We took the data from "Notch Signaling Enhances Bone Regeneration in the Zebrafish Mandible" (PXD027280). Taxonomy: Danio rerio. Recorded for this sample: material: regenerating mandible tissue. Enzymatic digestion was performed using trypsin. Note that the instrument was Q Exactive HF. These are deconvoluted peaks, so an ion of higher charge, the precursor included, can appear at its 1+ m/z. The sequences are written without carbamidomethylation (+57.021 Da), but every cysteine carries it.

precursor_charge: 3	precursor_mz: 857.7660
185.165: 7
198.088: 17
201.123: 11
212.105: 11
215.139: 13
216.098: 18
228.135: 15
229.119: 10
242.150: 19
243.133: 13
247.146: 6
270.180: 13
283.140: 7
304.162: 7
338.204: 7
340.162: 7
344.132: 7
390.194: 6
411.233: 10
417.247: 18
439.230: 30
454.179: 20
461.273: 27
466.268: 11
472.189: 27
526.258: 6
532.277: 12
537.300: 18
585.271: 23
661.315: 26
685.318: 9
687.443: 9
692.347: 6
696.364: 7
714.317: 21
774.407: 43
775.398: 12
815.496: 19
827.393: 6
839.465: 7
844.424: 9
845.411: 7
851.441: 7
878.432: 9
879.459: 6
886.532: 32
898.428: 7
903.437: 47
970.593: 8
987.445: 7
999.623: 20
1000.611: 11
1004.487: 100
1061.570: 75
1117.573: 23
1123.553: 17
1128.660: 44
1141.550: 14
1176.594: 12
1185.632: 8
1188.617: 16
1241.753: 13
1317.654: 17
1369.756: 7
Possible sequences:
1) GGPAGVSAVQTDTIEALTELEDLER (prob. 0.99)
Modifications: none
Calculated mass: 2570.2712 Da
Explained intensity: 40%
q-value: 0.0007
Protein match: Conserved oligomeric Golgi complex subunit 4 (cog4, Q29RB1)
Position in protein: 12-36
Measured neutral mass: 2570.276 Da
Assignments: 212.105 [b3], 228.135 [int(AGV)], 283.140 [b4], 304.162 [y2], 340.162 [b5], 411.233 [a6], 417.247 [y3], 439.230 [b6], 526.258 [b7], 532.277 [y4], 661.315 [y5], 696.364 [b9], 774.407 [y6], 903.437 [y7], 1004.487 [y8], 1117.573 [y9], 1123.553 [b13-H2O], 1141.550 [b13], 1188.617 [y10], 1317.654 [y11]